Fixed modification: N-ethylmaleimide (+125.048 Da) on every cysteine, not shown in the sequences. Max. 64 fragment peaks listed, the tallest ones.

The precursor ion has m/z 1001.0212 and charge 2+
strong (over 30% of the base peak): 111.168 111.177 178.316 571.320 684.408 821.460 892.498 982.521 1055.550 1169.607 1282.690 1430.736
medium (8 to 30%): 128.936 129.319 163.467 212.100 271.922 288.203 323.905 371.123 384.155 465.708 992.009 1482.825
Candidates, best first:
1) GTVSSSSLLNYAHLGPEIR, probability 65%
2) GTVSSSSLLNYAHIGPEIR, probability 35%
Leucine and isoleucine cannot be told apart here.
Precursor neutral mass: 2000.028 Da
Peak assignments (top candidate):
288.203 → y2
571.320 → y5
684.408 → y6
821.460 → y7
892.498 → y8
992.009 → p-H2O 2+
1055.550 → y9
1169.607 → y10
1282.690 → y11
1430.736 → b14
1482.825 → y13

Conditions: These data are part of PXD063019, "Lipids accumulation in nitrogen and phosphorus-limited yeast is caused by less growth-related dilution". The study covers Yarrowia lipolytica and Rhodotorula toruloides. Sample details: strain: IFO0880; material: cells; method: label-free data-dependent acquisition, Orbitrap Fusion Lumos. The peptides come from proteins digested with trypsin. Precursors were fragmented using HCD.